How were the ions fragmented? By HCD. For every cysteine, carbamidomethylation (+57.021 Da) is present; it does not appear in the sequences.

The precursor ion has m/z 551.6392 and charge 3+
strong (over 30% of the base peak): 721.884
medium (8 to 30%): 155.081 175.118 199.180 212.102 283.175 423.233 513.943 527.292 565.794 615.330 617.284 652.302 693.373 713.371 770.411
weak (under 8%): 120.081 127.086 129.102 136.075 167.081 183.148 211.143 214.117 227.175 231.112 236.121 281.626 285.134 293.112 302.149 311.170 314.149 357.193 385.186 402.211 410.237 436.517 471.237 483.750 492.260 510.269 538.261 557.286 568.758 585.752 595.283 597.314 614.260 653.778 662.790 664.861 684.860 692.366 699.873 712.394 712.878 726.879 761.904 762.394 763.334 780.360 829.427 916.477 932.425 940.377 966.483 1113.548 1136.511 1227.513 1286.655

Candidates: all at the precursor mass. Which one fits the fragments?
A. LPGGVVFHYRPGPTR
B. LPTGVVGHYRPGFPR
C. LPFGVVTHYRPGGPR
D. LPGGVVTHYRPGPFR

A

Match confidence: almost certain, 99%
Peak assignments: 175.118 y1 | 527.292 y5 | 492.260 y8(2+) | 565.794 y9(2+) | 615.330 y10(2+) | 664.861 y11(2+) | 693.373 y12(2+) | 721.884 y13(2+) | 770.411 y14(2+) | 513.943 y14(3+) | 211.143 b2 | 510.269 y5-NH3 | 829.427 y7-NH3 | 966.483 y8-NH3 | 483.750 y8-NH3(2+) | 1113.548 y9-NH3 | 557.286 y9-NH3(2+) | 684.860 y12-NH3(2+) | 712.878 y13-H2O(2+) | 713.371 y13-NH3(2+) | 761.904 y14-NH3(2+) | 183.148 a2 | 127.086 int. PG-CO | 155.081 int. PG | 212.102 int. PGG | 214.117 int. GGV | 285.134 int. FH | 311.170 int. PGGV | 410.237 int. PGGVV | 120.081 immonium F | 136.075 immonium Y